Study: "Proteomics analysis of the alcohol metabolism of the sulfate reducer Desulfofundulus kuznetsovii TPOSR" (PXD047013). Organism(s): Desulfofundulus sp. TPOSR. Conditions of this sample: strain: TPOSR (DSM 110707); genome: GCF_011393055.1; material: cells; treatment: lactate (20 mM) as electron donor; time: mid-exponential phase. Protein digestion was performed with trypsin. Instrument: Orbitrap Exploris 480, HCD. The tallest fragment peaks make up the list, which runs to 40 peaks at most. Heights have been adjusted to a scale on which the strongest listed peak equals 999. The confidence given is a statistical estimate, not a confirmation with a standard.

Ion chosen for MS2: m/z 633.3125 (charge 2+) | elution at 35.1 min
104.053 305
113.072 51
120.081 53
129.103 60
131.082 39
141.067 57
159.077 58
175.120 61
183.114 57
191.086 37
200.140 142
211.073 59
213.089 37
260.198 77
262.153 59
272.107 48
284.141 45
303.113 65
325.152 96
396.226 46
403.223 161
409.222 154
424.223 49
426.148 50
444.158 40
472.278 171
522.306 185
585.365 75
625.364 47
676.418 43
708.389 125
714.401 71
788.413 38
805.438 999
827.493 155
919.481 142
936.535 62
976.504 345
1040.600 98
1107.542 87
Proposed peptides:
  ASMGNPWIFSR	99%
Mods: none; Elemental formula: C57H84N16O15S; Monoisotopic mass: 1264.6023 Da; Cleavages seen: 9 of 10; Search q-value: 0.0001; From protein: tRNA-dihydrouridine synthase (SAMN02745219_02725, A0A1M6JXB2); Order not fixed by the main ion series: A1-S2
Fragment matches: y1 at 175.120; y2 at 262.153; y3 at 409.222; y4 at 522.306; y5 at 708.389; y6 at 805.438; y6^2+ at 403.223; y7 at 919.481; y8 at 976.504; y9 at 1107.542; b2 at 159.077; y6-NH3 at 788.413; b2-H2O at 141.067; b3-H2O at 272.107; b5-NH3 at 444.158; a2 at 131.082; int PW at 284.141; int MGN at 303.113; imm. M at 104.053; imm. F at 120.081